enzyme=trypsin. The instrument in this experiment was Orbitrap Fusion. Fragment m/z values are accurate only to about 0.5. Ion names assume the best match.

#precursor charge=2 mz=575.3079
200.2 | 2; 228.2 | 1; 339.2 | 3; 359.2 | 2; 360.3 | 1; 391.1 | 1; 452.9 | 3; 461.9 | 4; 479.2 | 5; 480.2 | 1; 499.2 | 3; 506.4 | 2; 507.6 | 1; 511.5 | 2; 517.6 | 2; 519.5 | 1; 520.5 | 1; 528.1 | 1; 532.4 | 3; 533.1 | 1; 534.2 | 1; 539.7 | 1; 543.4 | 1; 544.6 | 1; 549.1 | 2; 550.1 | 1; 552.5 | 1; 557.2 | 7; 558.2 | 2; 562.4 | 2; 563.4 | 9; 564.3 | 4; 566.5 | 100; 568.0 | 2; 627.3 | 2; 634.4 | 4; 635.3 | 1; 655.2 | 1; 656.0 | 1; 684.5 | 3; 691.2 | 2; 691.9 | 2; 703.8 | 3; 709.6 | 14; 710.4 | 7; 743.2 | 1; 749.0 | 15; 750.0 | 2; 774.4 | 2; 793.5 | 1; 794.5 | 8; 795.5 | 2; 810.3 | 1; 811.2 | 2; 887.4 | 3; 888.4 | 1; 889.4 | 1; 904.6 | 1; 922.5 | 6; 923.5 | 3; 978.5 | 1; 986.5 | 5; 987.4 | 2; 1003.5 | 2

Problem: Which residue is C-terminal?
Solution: The residue is lysine (K).

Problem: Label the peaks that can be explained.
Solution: b(3)-17 = 339.2; y(3) = 359.2; y(8)^2+ = 461.9; b(4)-17 = 499.2; y(5) = 563.4; y(5) isotope = 564.3; precursor-18^2+ = 566.5; b(6)-17 = 627.3; y(6) = 634.4; y(6) isotope = 635.3; y(7) = 794.5; y(7) isotope = 795.5; b(8)-17 = 887.4; b(8)-17 isotope = 888.4; y(8) = 922.5; y(8) isotope = 923.5; b(9)-17 = 986.5; b(9)-17 isotope = 987.4

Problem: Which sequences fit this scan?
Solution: QVQC(cam)AGFLVK
Chance of being right: 99%

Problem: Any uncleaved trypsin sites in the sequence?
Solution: No missed sites.

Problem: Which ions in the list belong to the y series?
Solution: y3, y5, y6, y7 and y8.